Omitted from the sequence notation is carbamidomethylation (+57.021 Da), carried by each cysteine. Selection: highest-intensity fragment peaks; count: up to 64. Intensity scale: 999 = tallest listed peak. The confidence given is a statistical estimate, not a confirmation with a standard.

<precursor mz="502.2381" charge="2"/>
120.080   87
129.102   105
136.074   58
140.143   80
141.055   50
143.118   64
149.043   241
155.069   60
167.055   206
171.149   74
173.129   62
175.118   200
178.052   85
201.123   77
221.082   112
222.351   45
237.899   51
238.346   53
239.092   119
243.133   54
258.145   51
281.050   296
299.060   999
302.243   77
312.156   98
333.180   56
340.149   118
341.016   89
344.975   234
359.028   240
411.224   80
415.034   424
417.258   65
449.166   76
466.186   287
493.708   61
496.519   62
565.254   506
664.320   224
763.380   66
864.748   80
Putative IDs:
#1 [-17.0265]-QEVVVCMR 99%
PTMs: cyclisation to pyroglutamate on the N-terminus
Elemental formula: C41H70N12O13S2
Precursor error: -1.0 ppm
Source protein: SWI/SNF-related matrix-associated actin-dependent regulator of chromatin subfamily A member 4 (Smarca4, Q3TKT4)
Location: 418-425
Organism: Mus musculus
Precursor neutral mass: 1002.462 Da
Stretches of unproven order: Q1-V3, C6-M7
Peak assignments: y1 at 175.118, a3 at 312.156, b3 at 340.149, y3 at 466.186, y4 at 565.254, y5 at 664.320

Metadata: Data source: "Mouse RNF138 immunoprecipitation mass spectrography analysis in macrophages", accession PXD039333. Sample: Mus musculus. The study asks how the E3 ubiquitin ligase RNF138 negatively regulates the inflammatory innate response in macrophages, looking for its interaction partners such as SMARCC1. RNF138 co-immunoprecipitates from mouse RAW264.7 macrophage cells were analysed in three replicates by mass spectrometry. Recorded for this sample: strain: RAW264.7; material: macrophage cells; extract: co-immunoprecipitate, in-gel tryptic digest. The sample was digested using trypsin. Instrument used: Q Exactive HF. Fragmentation used: HCD.